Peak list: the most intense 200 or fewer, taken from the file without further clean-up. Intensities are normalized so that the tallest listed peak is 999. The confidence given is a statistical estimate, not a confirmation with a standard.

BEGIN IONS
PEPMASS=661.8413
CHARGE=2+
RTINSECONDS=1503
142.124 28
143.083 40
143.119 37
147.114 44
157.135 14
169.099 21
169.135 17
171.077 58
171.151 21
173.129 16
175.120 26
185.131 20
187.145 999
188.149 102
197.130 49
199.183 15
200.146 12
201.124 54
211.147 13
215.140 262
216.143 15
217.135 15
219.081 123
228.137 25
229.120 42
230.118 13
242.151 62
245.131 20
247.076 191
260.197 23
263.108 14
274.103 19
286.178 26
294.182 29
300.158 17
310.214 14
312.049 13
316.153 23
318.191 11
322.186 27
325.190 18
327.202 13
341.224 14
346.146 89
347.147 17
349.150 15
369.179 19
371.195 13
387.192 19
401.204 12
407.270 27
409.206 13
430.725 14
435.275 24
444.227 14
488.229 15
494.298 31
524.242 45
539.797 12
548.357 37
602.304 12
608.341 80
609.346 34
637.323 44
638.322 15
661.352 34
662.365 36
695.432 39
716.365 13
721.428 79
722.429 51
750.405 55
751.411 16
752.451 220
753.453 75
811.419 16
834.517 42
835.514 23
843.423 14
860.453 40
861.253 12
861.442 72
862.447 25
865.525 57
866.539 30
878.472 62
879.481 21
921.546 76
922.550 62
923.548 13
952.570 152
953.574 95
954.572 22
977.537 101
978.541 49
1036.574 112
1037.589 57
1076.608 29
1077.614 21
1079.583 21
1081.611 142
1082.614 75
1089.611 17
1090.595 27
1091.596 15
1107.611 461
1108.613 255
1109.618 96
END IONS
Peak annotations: 147.114 (y1), 219.081 (a2), 247.076 (b2), 294.182 (y2), 346.146 (b3), 347.147 (b3 isotope), 409.206 (y3), 430.725 (y7-H2O 2+), 524.242 (y4), 637.323 (y5), 638.322 (y5 isotope), 750.405 (y6), 751.411 (y6 isotope), 860.453 (y7-H2O), 861.442 (y7-NH3), 862.447 (y7-NH3 isotope), 878.472 (y7), 879.481 (y7 isotope), 977.537 (y8), 978.541 (y8 isotope), 1076.608 (y9), 1077.614 (y9 isotope)
Putative peptide: DMVVQLIDDFK, probability 99%
Modifications: none
Mass error: +7.0 ppm
Protein match: SRSF protein kinase 2 (SRPK2, P78362)
Position in protein: 143-153
Measured neutral mass: 1321.668 Da
Residues whose order the peaks leave open: D1-M2
Further peaks fit a co-eluting peptide: AAVESLGFILFR [z=2] - 143.083 (b2), 175.120 (y1), 242.151 (b3), 371.195 (b4), 435.275 (y3), 548.357 (y4), 695.432 (y5), 752.451 (y6), 952.570 (y8), 1081.611 (y9)

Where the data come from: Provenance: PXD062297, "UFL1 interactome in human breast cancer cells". Source organism: Homo sapiens. Anti-Flag magnetic bead immunoprecipitation from NETN lysates, SDS-PAGE, Coomassie-stained lanes excised, in-gel trypsin digestion, peptides in 0.5% formic acid; nanoLC (EASY-nLC 1000) on Q Exactive Plus. Recorded for this sample: strain: MDA-MB-231; material: cells; genotype: stable expression of Flag-UFL1; treatment: MG132; anti-Flag pull-down of Flag-UFL1; time: 6 h MG132; extract: anti-Flag immunoprecipitate, in-gel tryptic digest. Proteins were cut into peptides with trypsin. Spectra were acquired by HCD fragmentation.